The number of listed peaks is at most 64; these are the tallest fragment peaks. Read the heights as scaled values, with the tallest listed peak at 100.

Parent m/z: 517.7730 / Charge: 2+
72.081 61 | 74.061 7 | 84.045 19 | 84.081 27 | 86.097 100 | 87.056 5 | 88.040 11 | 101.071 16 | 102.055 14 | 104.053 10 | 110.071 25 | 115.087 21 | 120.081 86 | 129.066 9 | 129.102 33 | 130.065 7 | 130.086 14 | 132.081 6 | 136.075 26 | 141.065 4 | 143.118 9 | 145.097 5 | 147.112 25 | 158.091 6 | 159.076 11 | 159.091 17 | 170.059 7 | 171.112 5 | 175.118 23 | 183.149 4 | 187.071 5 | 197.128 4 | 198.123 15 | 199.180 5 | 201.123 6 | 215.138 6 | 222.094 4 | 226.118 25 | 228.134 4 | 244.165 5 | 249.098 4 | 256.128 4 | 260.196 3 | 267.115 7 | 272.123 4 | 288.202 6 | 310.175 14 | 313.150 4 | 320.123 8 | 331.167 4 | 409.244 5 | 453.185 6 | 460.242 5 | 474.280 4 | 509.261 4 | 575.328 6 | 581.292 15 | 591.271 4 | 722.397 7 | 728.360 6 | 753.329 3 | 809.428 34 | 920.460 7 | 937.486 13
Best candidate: PQSFTWIR [very high]
Mass error: -3.0 ppm | Protein match: Ig-like domain-containing protein (nectin4a, A0A671U6F7) | Taxon: Sparus aurata
Labelled peaks: immonium L/I (86.097); immonium F (120.081); y6 (809.428); b2 (226.118); y1 (175.118); immonium Q-NH3 (84.045); immonium W (159.091); immonium Q (101.071); a2 (198.123); y7 (937.486); y7-NH3 (920.460); immonium T (74.061); y5 (722.397); y2 (288.202); y1-NH3 (158.091); y4 (575.328); y7-H2O++ (460.242); b3 (313.150); y3 (474.280); precursor-NH3++ (509.261)

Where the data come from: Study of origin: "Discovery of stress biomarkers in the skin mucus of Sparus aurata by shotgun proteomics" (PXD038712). Organism: Sparus aurata. Sample conditions: material: skin mucus; treatment: hypoxia. Digestion protease: trypsin. Spectra from Q Exactive.